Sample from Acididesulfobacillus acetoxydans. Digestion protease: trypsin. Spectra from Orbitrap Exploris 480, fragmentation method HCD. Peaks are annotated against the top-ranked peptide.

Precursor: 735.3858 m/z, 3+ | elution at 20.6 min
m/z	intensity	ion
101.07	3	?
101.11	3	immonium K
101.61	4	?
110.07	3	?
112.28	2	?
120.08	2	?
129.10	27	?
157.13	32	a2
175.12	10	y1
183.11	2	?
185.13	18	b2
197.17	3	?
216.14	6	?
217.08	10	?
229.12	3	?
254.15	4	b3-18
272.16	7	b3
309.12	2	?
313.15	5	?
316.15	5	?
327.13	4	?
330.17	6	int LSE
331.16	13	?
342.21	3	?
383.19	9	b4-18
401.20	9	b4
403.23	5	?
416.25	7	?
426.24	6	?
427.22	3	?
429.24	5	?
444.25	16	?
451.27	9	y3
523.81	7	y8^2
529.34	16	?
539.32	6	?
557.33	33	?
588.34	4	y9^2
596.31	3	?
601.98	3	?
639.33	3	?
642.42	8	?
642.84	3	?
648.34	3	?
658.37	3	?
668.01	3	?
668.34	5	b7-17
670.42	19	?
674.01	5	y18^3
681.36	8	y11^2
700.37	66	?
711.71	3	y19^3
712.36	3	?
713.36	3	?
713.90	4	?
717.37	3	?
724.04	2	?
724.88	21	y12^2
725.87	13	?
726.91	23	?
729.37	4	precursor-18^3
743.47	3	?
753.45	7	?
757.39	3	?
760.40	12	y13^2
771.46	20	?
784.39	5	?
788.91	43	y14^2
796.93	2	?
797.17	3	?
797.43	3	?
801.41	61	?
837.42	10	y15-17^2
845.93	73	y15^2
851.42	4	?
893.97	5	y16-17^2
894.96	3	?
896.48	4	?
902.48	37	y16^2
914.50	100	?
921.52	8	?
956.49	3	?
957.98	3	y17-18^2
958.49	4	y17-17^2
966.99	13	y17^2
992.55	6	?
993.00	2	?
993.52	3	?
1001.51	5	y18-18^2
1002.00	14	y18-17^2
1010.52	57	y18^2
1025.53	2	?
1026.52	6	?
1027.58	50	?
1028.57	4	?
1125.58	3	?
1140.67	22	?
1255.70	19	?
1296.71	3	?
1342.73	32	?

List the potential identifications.
- ALSELNGASGEEKPVRDYLR | 0.99
Probable co-eluting peptide: KSDLILTPAEVER [z=2] - b2 216.14, b3 331.16, y3 403.23, b4 444.25, b5 557.33, b6 670.42, y6 700.37, b7 771.46, y7 801.41, y8 914.50, y9 1027.58, y10 1140.67, y11 1255.70, b12 1296.71, y12 1342.73